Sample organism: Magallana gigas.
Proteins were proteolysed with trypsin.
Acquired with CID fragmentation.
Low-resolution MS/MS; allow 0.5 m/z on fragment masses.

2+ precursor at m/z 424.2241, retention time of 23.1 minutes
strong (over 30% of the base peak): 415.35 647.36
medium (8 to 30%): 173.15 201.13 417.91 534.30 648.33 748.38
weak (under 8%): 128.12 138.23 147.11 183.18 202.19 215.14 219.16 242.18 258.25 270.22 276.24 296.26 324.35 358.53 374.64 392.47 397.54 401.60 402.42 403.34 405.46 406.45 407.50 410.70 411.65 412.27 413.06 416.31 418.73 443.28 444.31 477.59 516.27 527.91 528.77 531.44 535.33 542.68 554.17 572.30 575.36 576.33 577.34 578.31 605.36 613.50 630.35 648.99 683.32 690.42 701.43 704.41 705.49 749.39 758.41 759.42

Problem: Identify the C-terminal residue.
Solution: K = lysine.

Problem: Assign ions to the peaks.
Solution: y2 +EK 276.24, y4 +EE 534.30, y5 +L 647.36, y5++ 324.35, y6 +T 748.38, b2 +VT 201.13, b5 +LEE 572.30, b6 +E 701.43, y5-NH3 630.35, b3-H2O 296.26, a2 173.15, precursor-H2O++ 415.35, y4 iso1 535.33, y5 iso1 648.33, y6 iso1 749.39

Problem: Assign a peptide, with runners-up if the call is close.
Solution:
  VTLEEEK (firm, 99%)